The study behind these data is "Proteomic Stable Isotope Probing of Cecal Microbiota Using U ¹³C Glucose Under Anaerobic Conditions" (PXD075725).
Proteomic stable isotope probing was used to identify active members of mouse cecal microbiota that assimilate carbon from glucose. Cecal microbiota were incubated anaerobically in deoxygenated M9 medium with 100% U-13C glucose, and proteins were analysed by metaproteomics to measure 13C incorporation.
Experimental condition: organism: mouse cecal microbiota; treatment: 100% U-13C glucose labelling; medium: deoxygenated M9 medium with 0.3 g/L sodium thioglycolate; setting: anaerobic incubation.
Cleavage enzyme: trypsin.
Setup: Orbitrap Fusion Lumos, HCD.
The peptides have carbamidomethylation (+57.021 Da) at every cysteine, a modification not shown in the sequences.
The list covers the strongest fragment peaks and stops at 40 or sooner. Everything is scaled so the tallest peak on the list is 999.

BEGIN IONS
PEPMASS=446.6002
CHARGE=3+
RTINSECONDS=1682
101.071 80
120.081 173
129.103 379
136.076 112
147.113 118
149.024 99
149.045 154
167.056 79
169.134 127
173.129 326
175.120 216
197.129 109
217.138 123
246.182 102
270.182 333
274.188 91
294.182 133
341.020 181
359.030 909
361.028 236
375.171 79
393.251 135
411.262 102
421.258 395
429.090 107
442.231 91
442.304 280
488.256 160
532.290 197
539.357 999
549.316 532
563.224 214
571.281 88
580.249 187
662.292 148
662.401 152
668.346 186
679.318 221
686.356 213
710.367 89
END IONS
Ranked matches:
1) IMKDPTIPPVVK: 99%
Chemical formula: C62H108N14O16S
Calculated monoisotopic mass: 1336.7788 Da
Precursor error: -0.1 ppm
Intensity explained: 42%
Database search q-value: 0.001
Precursor neutral mass: 1336.779 Da
Residues whose order the peaks leave open: I1-D4, P5-T6
Identified fragments:
y(1)+: 147.113
y(2)+: 246.182
y(3)++: 173.129
y(4)+: 442.304
y(5)+: 539.357
y(5)++: 270.182
b(4)+: 488.256
b(6)+: 686.356
y(1)-H2O+: 129.103
b(6)-H2O+: 668.346
a(2)+: 217.138
internal PPV: 294.182
internal MKD: 375.171
internal PPVV: 393.251
internal KDPT: 442.231